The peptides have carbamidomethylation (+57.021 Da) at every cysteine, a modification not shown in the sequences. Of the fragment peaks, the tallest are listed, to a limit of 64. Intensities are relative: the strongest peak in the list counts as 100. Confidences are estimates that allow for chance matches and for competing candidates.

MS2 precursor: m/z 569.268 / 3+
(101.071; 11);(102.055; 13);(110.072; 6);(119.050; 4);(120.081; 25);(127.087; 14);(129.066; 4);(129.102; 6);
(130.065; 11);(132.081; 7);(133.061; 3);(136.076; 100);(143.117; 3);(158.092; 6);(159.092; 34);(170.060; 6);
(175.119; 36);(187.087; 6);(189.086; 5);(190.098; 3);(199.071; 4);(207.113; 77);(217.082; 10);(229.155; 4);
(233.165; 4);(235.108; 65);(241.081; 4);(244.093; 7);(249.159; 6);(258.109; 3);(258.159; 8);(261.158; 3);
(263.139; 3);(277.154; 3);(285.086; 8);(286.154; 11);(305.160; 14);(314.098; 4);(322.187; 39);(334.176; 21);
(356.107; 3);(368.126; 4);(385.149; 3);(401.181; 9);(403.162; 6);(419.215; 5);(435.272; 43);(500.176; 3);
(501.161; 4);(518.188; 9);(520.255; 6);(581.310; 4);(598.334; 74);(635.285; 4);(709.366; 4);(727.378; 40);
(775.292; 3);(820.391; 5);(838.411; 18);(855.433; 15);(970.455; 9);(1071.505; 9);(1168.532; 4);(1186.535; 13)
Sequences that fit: {"AYVWDTDQEYLFR": "99%"}
Modifications: none | Share of listed intensity explained: 87% | Protein's organism: Mus musculus | Measured neutral mass: 1704.782 Da | Order not fixed by the main ion series: A1-Y2
Interpreted peaks: 136.076 immonium Y | 207.113 a2 | 598.334 y4 | 235.108 b2 | 435.272 y3 | 727.378 y5 | 322.187 y2 | 175.119 y1 | 159.092 immonium W | 120.081 immonium F | 334.176 b3 | 838.411 y6-NH3 | 855.433 y6 | 305.160 y2-NH3 | 102.055 immonium E | 1186.535 y9 | 286.154 VW internal | 101.071 immonium Q | 217.082 DT internal | 1071.505 y8 | 401.181 VWD internal | 970.455 y7 | 518.188 WDTD internal | 258.159 VW-CO internal | 244.093 DQ internal | 249.159 YL-CO internal | 158.092 y1-NH3 | 403.162 WDT internal | 520.255 b4 | 189.086 DT-CO internal | 419.215 y6-H2O++ | 1168.532 y9-H2O | 709.366 y5-H2O | 581.310 y4-NH3 | 635.285 b5 | 199.071 DT-H2O internal | 233.165 LF-CO internal | 277.154 YL internal | 263.139 YV internal | 385.149 WDT-H2O internal | 258.109 QE internal | 261.158 LF internal

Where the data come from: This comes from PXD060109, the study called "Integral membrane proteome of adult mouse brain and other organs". The sample analysed here came from Mus musculus. Conditions of this sample: genotype: wild type; material: kidney; extract: integral membrane fraction (carbonate-extracted); time: adult. Digestion enzyme: trypsin.